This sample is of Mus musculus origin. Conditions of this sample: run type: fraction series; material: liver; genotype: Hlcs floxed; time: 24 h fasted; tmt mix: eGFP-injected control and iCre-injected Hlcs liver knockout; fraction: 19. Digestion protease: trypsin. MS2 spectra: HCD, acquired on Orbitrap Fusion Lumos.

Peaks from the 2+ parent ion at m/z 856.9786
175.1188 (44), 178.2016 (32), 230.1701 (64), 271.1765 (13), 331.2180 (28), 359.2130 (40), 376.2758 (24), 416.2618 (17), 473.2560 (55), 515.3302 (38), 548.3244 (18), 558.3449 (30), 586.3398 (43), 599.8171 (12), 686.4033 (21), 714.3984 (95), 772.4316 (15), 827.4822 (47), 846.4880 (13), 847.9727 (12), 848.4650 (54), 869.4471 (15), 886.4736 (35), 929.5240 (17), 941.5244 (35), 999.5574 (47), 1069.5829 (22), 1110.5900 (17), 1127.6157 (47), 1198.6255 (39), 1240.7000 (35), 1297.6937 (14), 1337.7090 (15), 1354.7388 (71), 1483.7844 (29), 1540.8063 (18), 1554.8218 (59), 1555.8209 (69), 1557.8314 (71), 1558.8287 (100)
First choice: (tmt)-ENLQLNQEVGAIR
Chance of being right: 0.99
Modifications: a TMT 6/10/11-plex tag on the N-terminus
Molecular formula: C70[13C]4H126N21[15N]O24
Calculated mass: 1711.9420 Da
Error: +0.4 ppm
Intensity explained: 63%
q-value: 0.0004
Protein match: N-acetyltaurine hydrolase (Pter, Q60866)
Position in protein: 69-81
Taxon: Mus musculus
Matched peaks:
175.1188	y1
416.2618	y4
515.3302	y5
772.4316	y7
886.4736	y8
999.5574	y9
1127.6157	y10
1240.7000	y11
359.2130	b1
473.2560	b2
586.3398	b3
714.3984	b4
827.4822	b5
941.5244	b6
1069.5829	b7
1198.6255	b8
1297.6937	b9
271.1765	y2-NH3
869.4471	y8-NH3
1110.5900	y10-NH3
331.2180	a1
558.3449	a3
686.4033	a4
847.9727	parent-H2O++
848.4650	parent-NH3++
230.1701	cleaved tag